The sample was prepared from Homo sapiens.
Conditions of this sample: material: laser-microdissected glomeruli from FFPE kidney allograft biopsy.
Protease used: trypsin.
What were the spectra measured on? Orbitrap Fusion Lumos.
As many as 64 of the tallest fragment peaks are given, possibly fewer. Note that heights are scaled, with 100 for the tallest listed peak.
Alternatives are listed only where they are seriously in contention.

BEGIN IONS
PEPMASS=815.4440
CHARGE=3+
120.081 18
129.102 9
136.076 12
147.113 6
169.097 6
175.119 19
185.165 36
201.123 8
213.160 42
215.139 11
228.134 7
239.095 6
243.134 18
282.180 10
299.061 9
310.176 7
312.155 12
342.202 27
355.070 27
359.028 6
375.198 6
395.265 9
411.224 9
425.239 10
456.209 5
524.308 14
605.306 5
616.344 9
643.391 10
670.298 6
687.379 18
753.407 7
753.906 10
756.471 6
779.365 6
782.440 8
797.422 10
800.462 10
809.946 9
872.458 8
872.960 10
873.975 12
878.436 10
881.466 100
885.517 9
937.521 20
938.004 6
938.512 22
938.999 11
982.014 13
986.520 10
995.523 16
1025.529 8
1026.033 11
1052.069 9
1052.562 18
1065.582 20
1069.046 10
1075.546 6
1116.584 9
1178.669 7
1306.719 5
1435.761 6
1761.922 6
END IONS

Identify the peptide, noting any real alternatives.
VLELS(fo)IPASAEQIQHLAGAIAER, 85%

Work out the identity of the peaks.
169.097: internal PA | 175.119: y1 | 185.165: a2 | 213.160: b2 | 215.139: internal LE-CO | 243.134: internal LE | 282.180: internal IPA | 342.202: b3 | 375.198: y3 | 456.209: internal PASAE | 616.344: y6 | 687.379: y7 | 753.906: y14++ | 797.422: y15++ | 800.462: y8 | 872.458: y17-H2O++ | 872.960: y17-NH3++ | 881.466: y17++ | 937.521: y9 | 938.004: y18++ | 938.512: b9 | 986.520: y19-H2O++ | 995.523: y19++ | 1052.069: y20++ | 1052.562: y20++ isotope | 1065.582: y10 | 1116.584: y21++ | 1178.669: y11 | 1306.719: y12 | 1435.761: y13 | 1761.922: y17

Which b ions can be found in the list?
b2, b3 and b9.

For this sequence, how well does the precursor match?
Using the theoretical m/z of 815.4430, one obtains an error of +1.3 ppm.

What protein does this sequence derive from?
Laminin subunit beta-2 (LAMB2, P55268), residues 1540 to 1562.

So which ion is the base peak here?
Peak at m/z 881.466, assigned y17++: the last 17 residues (PASAEQIQHLAGAIAER), charge 2+.